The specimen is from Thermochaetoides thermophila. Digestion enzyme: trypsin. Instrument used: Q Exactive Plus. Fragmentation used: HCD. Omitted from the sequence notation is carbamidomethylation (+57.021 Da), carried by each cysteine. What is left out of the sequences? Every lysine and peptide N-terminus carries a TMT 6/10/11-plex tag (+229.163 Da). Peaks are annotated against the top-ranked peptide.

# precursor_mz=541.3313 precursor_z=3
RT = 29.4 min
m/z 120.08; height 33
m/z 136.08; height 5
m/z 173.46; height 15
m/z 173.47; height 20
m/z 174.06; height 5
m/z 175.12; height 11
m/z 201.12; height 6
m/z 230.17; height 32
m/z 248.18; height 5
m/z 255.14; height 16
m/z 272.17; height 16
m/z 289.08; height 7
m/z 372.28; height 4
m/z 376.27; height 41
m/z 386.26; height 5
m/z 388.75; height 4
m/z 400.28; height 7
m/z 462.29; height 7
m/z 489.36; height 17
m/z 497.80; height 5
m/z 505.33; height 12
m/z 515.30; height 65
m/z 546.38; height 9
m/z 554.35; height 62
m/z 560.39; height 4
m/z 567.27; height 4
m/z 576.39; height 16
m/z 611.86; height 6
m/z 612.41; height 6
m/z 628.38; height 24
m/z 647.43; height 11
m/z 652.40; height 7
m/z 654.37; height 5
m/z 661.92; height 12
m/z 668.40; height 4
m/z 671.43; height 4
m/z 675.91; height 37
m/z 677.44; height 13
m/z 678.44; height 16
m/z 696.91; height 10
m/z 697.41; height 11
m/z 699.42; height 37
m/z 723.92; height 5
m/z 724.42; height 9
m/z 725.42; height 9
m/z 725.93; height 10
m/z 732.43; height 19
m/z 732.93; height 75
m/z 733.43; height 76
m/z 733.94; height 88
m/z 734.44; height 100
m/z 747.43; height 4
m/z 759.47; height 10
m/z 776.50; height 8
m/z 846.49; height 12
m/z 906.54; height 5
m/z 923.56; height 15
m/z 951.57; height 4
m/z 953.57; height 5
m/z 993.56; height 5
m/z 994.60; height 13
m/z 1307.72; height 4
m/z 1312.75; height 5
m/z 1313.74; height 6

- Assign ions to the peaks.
  175.12: y1 +R | 272.17: y2 +P | 776.50: y4 +FK | 388.75: y4^2 | 923.56: y5 +F | 462.29: y5^2 | 994.60: y6 +A | 497.80: y6^2 | 554.35: y7^2 +L | 611.86: y8^2 +D | 668.40: y9^2 +L | 400.28: b2 +GL | 515.30: b3 +D | 628.38: b4 +L | 699.42: b5 +A | 846.49: b6 +F | 993.56: b7 +F | 675.91: b8^2 +K | 255.14: y2-NH3 | 612.41: y3-NH3 | 759.47: y4-NH3 | 906.54: y5-NH3 | 372.28: a2 | 671.43: a5 | 652.40: internal-FFK | 120.08: immonium F | 230.17: cleaved tag

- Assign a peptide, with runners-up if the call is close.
  GLDLAFFKPR
Confidence: high